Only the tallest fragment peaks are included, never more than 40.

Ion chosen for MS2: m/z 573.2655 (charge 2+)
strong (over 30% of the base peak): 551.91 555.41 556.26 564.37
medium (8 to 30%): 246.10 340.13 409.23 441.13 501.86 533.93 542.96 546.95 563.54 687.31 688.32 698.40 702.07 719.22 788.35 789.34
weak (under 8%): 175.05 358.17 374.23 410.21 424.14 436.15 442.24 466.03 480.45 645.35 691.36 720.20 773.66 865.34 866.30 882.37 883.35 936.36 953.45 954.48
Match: EGK[Carbamyl]TDYYAR - probable, 90%
PTMs: carbamylation on K3 | Chemical formula: C49H72N14O18 | Calculated monoisotopic mass: 1144.5149 Da | Error: +1.3 ppm | Intensity explained: 47% | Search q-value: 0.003
Ion assignments: 175.05 = y1, 246.10 = y2, 340.13 = b3-18, 358.17 = b3, 409.23 = y3, 410.21 = y3 M+1, 441.13 = b4-18, 480.45 = y7(2+), 564.37 = prec-18(2+), 687.31 = y5, 688.32 = y5 M+1, 719.22 = b6-18, 788.35 = y6, 789.34 = y6 M+1, 882.37 = b7-18, 953.45 = b8-18

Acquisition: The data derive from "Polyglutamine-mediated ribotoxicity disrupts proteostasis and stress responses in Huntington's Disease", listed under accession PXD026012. Species in the dataset: Homo sapiens and Mus musculus. Recorded for this sample: method: CID, ion trap MS/MS peak list (MaxQuant). Peptides were generated by digestion with trypsin. The fragment scans are low resolution (about ±0.5 m/z).